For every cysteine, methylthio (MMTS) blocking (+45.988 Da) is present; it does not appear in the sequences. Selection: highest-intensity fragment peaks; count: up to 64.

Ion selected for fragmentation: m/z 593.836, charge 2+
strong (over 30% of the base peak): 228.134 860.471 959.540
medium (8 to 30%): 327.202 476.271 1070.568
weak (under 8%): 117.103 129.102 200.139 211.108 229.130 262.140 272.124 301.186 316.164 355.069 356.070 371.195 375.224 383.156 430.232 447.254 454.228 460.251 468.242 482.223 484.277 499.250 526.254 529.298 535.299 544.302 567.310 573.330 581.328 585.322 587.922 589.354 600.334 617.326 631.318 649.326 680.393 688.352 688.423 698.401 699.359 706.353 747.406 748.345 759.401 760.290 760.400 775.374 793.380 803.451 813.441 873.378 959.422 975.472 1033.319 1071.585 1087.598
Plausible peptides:
  VQVGDVITIDK (very high)
PTMs: none; Elemental formula: C52H91N13O18; Calculated monoisotopic mass: 1185.6605 Da; Matched intensity: 75%; Cleavages seen: 9 of 10; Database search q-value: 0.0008; From protein: RuvB-like helicase (Tb04.29M18.640, Q583J3); Residues: 188-198; Species: Trypanosoma brucei; Measured neutral mass: 1185.657 Da
Assigned peaks: 129.102 y1-H2O, 200.139 a2, 211.108 b2-NH3, 228.134 b2, 262.140 y2, 272.124 internal VGD, 327.202 b3, 371.195 internal VGDV, 375.224 y3, 476.271 y4, 482.223 b5-NH3, 499.250 b5, 535.299 y10-H2O 2+, 544.302 y10 2+, 585.322 precursor-NH3 2+, 589.354 y5, 688.423 y6, 803.451 y7, 860.471 y8, 959.540 y9, 1070.568 y10-NH3, 1087.598 y10

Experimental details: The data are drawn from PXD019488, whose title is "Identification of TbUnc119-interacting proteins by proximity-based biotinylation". The analysed material came from Trypanosoma brucei. The sample: strain: procyclic form; material: cells; genotype: N-terminal BioID2 fusion of TbUnc119 (3HA-BioID2-TbUnc119), cumate-inducible; treatment: proximity biotinylation bait: TbUnc119; extract: streptavidin affinity-purified biotinylated proteins, on-bead trypsin digest. The enzyme used for digestion was trypsin. The measurements were made on TripleTOF 5600.